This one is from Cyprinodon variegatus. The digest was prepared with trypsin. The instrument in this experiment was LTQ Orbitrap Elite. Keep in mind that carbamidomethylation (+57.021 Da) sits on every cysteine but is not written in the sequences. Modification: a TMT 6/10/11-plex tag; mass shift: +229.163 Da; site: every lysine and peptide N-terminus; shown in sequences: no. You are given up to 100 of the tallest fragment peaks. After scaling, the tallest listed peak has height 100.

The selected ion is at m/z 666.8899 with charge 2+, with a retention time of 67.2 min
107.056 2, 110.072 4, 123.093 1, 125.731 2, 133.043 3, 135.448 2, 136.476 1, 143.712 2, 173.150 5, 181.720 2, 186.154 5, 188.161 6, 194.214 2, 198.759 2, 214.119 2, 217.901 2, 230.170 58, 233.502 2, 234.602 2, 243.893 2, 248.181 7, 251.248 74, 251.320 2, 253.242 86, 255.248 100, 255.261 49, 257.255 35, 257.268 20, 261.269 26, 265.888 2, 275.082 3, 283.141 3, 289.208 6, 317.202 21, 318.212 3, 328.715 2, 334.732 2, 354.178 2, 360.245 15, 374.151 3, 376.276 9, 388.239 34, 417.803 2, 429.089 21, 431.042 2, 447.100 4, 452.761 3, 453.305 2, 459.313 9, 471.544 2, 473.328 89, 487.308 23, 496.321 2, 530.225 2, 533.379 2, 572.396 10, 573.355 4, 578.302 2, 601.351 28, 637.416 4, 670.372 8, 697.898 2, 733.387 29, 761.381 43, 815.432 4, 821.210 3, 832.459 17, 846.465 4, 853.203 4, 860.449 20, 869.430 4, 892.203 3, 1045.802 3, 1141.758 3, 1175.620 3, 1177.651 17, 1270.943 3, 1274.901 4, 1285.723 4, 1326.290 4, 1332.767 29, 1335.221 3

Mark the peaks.
y1 376.276 | y2 473.328 | y3 572.396 | y5 846.465 | b1 317.202 | b2 388.239 | b3 487.308 | b4 601.351 | b5 761.381 | b6 860.449 | a1 289.208 | a2 360.245 | a3 459.313 | a4 573.355 | a5 733.387 | a6 832.459 | precursor 1332.767 | internal-VNC 374.151 | immonium C(cam) 133.043 | intact tag 230.170

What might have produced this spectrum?
SAVNCVPK (prob. 99%)

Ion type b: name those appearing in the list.
b1, b2, b3, b4, b5 and b6.